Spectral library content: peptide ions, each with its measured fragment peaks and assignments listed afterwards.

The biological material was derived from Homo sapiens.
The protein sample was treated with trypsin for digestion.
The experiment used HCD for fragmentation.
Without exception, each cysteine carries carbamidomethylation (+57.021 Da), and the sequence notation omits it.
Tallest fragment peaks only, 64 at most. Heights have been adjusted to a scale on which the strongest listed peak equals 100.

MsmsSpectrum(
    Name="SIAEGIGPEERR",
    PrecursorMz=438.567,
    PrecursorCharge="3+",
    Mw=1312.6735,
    mz_values=[110.072, 112.088, 120.082, 128.108, 129.103, 136.076, 143.119, 147.113, 155.083, 171.114, 173.094, 173.130, 175.120, 199.109, 201.088, 201.125, 226.120, 227.104, 254.152, 258.110, 271.189, 284.127, 313.212, 325.190, 331.222, 343.202, 356.149, 363.683, 372.195, 400.231, 443.242, 457.249, 460.264, 512.767, 521.770, 530.257, 557.290, 569.271, 572.284, 587.283, 642.358, 669.333, 683.351, 686.356, 726.356, 743.381, 896.468, 939.458, 957.475],
    intensity_values=[3, 2, 4, 9, 8, 2, 7, 2, 4, 2, 6, 100, 21, 2, 9, 16, 2, 3, 2, 13, 3, 2, 5, 2, 11, 4, 2, 2, 4, 5, 2, 17, 4, 2, 3, 1, 21, 3, 2, 2, 2, 4, 5, 1, 13, 4, 2, 2, 3],
    ion=["", "immonium R-NH3", "", "", "", "", "int(GI-CO)", "", "int(GP)", "int(GI)", "int(AE-CO)", "a2", "y1", "int(PE-CO)", "int(AE)", "b2", "", "int(PE)", "b3-H2O", "int(AEG)", "", "int(GPE)", "y2-H2O", "int(GIGP)", "y2", "", "int(PEE)", "y6-NH3^2", "y6^2", "", "y3-NH3", "y8^2", "y3", "y9-H2O^2", "y9^2", "", "y10^2", "", "y4-NH3", "", "", "y5-NH3", "", "y5", "y6-NH3", "y6", "y8-NH3", "", ""]
)
Assignment confidence: 99%

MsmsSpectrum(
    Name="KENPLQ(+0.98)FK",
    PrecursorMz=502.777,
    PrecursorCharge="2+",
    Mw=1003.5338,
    mz_values=[101.108, 102.056, 110.072, 112.077, 120.082, 129.103, 130.066, 130.087, 136.077, 143.119, 145.062, 147.114, 158.061, 173.057, 175.120, 185.057, 187.145, 194.675, 194.688, 197.130, 199.182, 203.119, 204.136, 211.145, 213.124, 215.140, 218.151, 227.177, 230.079, 240.136, 241.120, 244.095, 258.146, 260.199, 276.157, 276.173, 285.137, 294.183, 315.168, 325.189, 340.188, 343.164, 355.164, 356.172, 372.190, 389.242, 396.199, 405.215, 423.227, 447.222, 454.232, 487.258, 494.265, 548.271, 582.331, 583.277, 633.365, 661.356, 694.349, 711.373, 747.409, 762.371, 858.440, 876.452],
    intensity_values=[8, 9, 18, 5, 33, 100, 5, 32, 13, 5, 6, 56, 8, 13, 6, 4, 8, 4, 6, 5, 9, 4, 4, 5, 7, 4, 4, 8, 36, 20, 7, 7, 18, 5, 15, 5, 8, 48, 9, 4, 20, 6, 12, 4, 8, 4, 5, 9, 10, 12, 12, 4, 19, 28, 5, 4, 30, 30, 7, 20, 30, 4, 9, 27],
    ion=["a1", "immonium E", "", "", "immonium F", "y1-H2O", "", "y1-NH3", "", "", "", "y1", "", "", "", "", "", "", "", "", "", "", "", "int(PL)", "", "", "", "", "", "b2-H2O", "b2-NH3", "int(EN)", "b2", "", "", "y2-H2O", "", "y2", "", "int(NPL)", "int(PLQ(+0.98))", "", "b3-NH3", "", "b3", "", "", "y3-H2O", "y3", "", "int(ENPL)", "int(PLQ(+0.98)F)", "precursor-NH3^2", "", "b5", "", "y5", "", "b6-NH3", "b6", "y6", "", "b7", "y7"]
)
Assignment confidence: 99%

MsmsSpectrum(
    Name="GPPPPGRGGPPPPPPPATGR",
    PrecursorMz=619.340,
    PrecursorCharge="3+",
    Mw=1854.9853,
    mz_values=[101.072, 102.056, 110.072, 115.087, 116.071, 120.081, 126.055, 127.087, 129.066, 129.103, 130.051, 130.087, 136.076, 141.066, 141.102, 143.118, 147.113, 155.082, 157.134, 158.092, 159.077, 169.097, 171.076, 175.119, 181.096, 183.149, 185.092, 186.124, 195.113, 197.128, 198.123, 199.108, 200.139, 212.103, 215.139, 216.097, 217.082, 226.119, 227.103, 240.134, 241.082, 252.133, 310.170, 358.694, 387.211, 407.223, 435.735, 484.261, 556.321, 558.314, 572.274, 598.329, 695.385, 746.379, 754.406, 754.911, 792.434, 794.429, 802.934, 803.927, 842.944, 851.463, 852.953, 889.482],
    intensity_values=[15, 21, 43, 13, 3, 28, 10, 50, 13, 100, 5, 13, 23, 6, 9, 8, 15, 37, 14, 7, 7, 8, 8, 20, 3, 4, 7, 7, 7, 6, 3, 7, 4, 8, 3, 4, 8, 8, 7, 9, 6, 6, 3, 10, 5, 7, 7, 5, 3, 6, 3, 3, 11, 8, 6, 11, 11, 11, 28, 9, 7, 49, 7, 7],
    ion=["", "", "", "", "", "", "", "a2", "", "", "", "", "", "", "", "", "", "b2", "", "y1-NH3", "", "", "", "y1", "", "", "", "", "", "", "", "", "", "int(GGP)", "", "", "", "", "", "", "", "b3", "", "b8^2", "b9^2", "", "b10^2", "b11^2", "", "", "", "y6", "y7", "", "y16^2", "", "y8", "y17-NH3^2", "y17^2", "b18-H2O^2", "y18-NH3^2", "y18^2", "", "y9"]
)
Assignment confidence: 90%